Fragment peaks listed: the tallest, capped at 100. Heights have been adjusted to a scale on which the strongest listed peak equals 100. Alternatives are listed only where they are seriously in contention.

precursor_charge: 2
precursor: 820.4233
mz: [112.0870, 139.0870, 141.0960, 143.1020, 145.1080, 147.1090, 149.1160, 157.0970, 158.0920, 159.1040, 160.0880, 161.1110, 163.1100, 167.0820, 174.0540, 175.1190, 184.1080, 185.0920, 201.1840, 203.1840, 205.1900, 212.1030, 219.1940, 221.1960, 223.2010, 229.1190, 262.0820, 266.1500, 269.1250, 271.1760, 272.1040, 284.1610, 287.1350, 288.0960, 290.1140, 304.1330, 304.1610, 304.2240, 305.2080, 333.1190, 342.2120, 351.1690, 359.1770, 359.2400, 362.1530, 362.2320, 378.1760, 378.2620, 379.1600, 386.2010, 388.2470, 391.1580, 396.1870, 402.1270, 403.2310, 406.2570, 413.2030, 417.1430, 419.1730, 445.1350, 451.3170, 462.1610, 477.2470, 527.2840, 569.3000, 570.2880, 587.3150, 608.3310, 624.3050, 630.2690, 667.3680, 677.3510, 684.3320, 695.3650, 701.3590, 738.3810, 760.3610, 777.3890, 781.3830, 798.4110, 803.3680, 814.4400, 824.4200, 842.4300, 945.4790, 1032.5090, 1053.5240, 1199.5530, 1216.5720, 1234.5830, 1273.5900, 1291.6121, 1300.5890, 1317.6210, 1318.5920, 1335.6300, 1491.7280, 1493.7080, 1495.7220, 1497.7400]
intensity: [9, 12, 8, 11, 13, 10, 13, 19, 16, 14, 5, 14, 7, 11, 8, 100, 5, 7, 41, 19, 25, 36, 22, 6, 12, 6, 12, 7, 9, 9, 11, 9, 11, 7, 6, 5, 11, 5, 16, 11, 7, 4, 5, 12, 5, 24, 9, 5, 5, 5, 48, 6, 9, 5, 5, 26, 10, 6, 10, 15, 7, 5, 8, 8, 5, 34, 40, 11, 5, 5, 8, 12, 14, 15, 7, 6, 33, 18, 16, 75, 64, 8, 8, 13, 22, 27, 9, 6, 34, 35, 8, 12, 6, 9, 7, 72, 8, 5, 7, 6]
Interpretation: [iTRAQ8plex]-TW[Oxidation]SFPNPSVER
Chance of being right: 90%
Modifications: an iTRAQ 8-plex tag on the N-terminus and oxidation on W2
Monoisotopic mass: 1638.8309 Da
Precursor mass error: +0.7 ppm
Explained intensity: 41%
Bonds covered: 9 of 10
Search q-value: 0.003
Measured neutral mass: 1638.832 Da
Annotated peaks:
y1: 175.1190
y2: 304.1610
y3: 403.2310
y5: 587.3150
y6: 701.3590
y7: 798.4110
y8: 945.4790
y9: 1032.5090
y10: 1234.5830
b1: 406.2570
b2: 608.3310
b3: 695.3650
b4: 842.4300
b6: 1053.5240
y1-NH3: 158.0920
y2-NH3: 287.1350
y3-NH3: 386.2010
y5-H2O: 569.3000
y5-NH3: 570.2880
y6-NH3: 684.3320
y7-NH3: 781.3830
y10-H2O: 1216.5720
b3-H2O: 677.3510
b4-H2O: 824.4200
a1: 378.2620
a3: 667.3680
a4: 814.4400
PSV-H2O internal: 266.1500
PSV internal: 284.1610
PNPS internal: 396.1870
PSVE internal: 413.2030
immonium R-NH3: 112.0870

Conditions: Biological source: Phaeodactylum tricornutum. The sample: material: cells. Enzymatic digestion was performed using trypsin. Instrument used: LTQ Orbitrap Velos.